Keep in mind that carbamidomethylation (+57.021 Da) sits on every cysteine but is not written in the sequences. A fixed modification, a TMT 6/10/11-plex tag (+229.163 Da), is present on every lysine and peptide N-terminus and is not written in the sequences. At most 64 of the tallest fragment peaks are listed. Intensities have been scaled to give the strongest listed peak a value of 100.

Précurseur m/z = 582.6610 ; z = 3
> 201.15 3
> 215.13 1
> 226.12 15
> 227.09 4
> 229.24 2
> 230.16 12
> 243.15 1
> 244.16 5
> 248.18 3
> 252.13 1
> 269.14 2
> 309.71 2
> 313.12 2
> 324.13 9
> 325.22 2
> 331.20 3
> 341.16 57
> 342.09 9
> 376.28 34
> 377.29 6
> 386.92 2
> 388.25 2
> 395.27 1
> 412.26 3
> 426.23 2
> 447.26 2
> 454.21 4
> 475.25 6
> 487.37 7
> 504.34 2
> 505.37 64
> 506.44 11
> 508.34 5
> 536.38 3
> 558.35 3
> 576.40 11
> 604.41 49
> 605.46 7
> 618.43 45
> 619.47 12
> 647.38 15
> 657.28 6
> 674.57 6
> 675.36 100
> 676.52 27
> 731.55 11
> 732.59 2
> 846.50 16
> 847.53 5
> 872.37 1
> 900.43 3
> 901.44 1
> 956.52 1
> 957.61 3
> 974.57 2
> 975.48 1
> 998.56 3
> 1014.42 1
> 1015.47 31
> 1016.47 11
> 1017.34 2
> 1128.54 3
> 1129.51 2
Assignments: 376.28 [y1], 505.37 [y2], 618.43 [y3], 731.55 [y4], 846.50 [y5], 974.57 [y6], 536.38 [y7 2+], 331.20 [b1], 388.25 [b2], 475.25 [b3], 604.41 [b4], 675.36 [b5], 386.92 [b6 2+], 900.43 [b7], 1015.47 [b8], 508.34 [b8 2+], 1128.54 [b9], 487.37 [y2-H2O], 957.61 [y6-NH3], 657.28 [b5-H2O], 998.56 [b8-NH3], 647.38 [a5], 377.29 [y1 iso1], 506.44 [y2 iso1], 605.46 [b4 iso1], 619.47 [y3 iso1], 676.52 [b5 iso1], 732.59 [y4 iso1], 847.53 [y5 iso1], 901.44 [b7 iso1], 975.48 [y6 iso1], 1016.47 [b8 iso1], 1129.51 [b9 iso1]
First choice: TGSEAPQDLLEK
Match confidence: 99%
Chemical formula: C70[13C]8H130N16[15N]2O26 | Theoretical neutral mass: 1744.9613 Da | Error: -0.1 ppm | Share of listed intensity explained: 75% | Cleavages seen: 11 of 11 | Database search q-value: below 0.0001 | Organism: Mus musculus | Residues the ladder does not order: none

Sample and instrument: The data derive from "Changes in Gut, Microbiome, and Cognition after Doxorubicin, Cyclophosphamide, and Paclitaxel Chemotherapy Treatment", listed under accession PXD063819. Organism: Mus musculus. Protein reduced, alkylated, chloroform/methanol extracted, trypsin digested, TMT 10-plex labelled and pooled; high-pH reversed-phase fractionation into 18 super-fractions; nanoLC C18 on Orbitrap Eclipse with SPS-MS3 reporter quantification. Digestion: trypsin. Instrument of acquisition: Orbitrap Eclipse. Fragments were measured at unit resolution, so match them within 0.5 m/z.